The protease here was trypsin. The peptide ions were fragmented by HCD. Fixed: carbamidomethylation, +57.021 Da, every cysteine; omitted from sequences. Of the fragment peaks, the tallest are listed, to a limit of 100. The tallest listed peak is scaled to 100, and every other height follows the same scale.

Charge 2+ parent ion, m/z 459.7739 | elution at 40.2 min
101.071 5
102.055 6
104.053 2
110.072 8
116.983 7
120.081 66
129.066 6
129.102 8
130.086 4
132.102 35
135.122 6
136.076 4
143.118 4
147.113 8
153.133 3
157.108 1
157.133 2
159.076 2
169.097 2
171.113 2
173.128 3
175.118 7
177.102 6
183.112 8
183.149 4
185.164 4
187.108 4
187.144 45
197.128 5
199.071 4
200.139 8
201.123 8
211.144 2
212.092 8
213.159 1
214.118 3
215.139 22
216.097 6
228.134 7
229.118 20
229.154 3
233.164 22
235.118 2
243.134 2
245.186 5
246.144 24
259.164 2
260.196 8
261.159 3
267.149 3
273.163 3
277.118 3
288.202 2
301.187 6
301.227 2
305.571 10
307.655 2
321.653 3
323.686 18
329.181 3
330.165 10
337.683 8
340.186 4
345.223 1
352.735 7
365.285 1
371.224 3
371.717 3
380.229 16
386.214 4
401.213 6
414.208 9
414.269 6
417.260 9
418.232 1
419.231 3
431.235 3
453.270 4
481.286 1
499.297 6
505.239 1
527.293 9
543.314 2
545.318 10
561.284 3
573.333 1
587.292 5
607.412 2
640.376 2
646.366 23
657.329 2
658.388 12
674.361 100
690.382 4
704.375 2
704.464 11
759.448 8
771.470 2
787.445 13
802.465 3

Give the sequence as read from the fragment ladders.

A neutral mass of 917.533 Da follows from the precursor at m/z 459.7739 with charge 2+.

y ions, from the C-terminus, starting at water plus a proton (19.018):
y1 132.102: +113.084 = L/I
y2 245.186: +113.084 = L/I
y ion 658.388: +413.202 = a stretch that the mass alone does not identify
y ion 771.470: +113.082 = L/I
MH+ minus the last y ion: 147.07 = F

From a start of one proton (1.007), the b ions read from the N-terminal end:
b2 261.159: +260.152 = maybe F + L/I; order not shown
b3 417.260: +156.101 = R
b4 545.318: +128.058 = Q
b5 674.361: +129.043 = E
b6 787.445: +113.084 = L/I
Last b ion to whole peptide (MH+, less water): 113.08 = L/I

Record: peptide FIRQEII, matched; mass 917.533 Da, calculated. Caveat: nothing in these steps tells L from I.

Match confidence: very likely
Assignments:
b5: 674.36
imm(F): 120.08
y1: 132.10
a5: 646.37
a2: 233.16
b6: 787.45
y5: 658.39
b4: 545.32
int(RQE): 414.21
int(IRQE): 527.29
b3: 417.26
b5++: 337.68
a6: 759.45
imm(E): 102.06
imm(Q): 101.07
y2: 245.19
b4++: 273.16
b2: 261.16
b5-NH3: 657.33
y5-H2O: 640.38
y6: 771.47